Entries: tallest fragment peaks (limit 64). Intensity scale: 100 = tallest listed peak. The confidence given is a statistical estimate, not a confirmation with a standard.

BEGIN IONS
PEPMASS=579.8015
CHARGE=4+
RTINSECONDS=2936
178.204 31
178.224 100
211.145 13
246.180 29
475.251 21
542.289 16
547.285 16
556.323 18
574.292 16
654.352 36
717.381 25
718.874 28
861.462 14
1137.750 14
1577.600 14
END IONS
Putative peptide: RSPSKPLPEVTDEYK[GG]NDVK (prob. 0.90)
PTMs: a diglycine remnant of ubiquitin on K15
Calculated mass: 2315.1757 Da
Share of listed intensity explained: 40%
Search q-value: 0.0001
Protein match: Lupus La protein (SSB, P05455)
Residues: 91-109
Taxon: Homo sapiens
Measured neutral mass: 2315.177 Da
Residues whose order the peaks leave open: R1-K5, P6-D12, N16-D17, V18-K19
Ion assignments: {"y2": 246.18, "y4": 475.25, "b5": 556.32, "b12 2+": 654.35, "y5": 717.38, "b13 2+": 718.87}

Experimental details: Sample: Homo sapiens. Recorded for this sample: strain: HEK293T; material: cells; genotype: mysterin RZ finger mutant (H4509A) overexpression; extract: K-ε-GG ubiquitin remnant peptide enrichment. Enzyme used for proteolysis: trypsin. Note that the data were acquired on Orbitrap Fusion Lumos with HCD fragmentation.